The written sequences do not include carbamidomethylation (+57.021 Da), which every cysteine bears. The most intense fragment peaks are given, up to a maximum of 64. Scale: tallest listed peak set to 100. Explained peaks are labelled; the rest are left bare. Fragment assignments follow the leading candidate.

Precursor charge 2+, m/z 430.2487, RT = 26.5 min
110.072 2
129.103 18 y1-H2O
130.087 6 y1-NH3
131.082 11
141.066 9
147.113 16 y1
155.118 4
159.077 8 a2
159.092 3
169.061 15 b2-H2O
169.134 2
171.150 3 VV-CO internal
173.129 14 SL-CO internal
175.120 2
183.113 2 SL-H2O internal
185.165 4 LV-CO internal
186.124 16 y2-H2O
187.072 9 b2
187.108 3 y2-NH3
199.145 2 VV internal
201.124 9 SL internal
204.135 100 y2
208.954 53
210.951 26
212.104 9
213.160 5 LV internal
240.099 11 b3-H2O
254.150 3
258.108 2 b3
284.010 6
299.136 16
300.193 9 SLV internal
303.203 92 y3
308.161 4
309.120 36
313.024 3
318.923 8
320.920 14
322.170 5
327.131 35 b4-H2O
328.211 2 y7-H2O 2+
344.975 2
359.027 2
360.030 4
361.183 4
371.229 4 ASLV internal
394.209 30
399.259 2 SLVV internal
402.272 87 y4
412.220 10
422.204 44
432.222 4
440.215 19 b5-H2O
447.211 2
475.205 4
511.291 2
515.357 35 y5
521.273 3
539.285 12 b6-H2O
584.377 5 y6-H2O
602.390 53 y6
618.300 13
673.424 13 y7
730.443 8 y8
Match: EGASLVVGK - 0.99
Elemental formula: C37H66N10O13
Intensity explained: 65%
Precursor neutral mass: 858.483 Da
Order not shown by the fragments: none

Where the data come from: organism=Homo sapiens. Tandem mass spectra were obtained by HCD.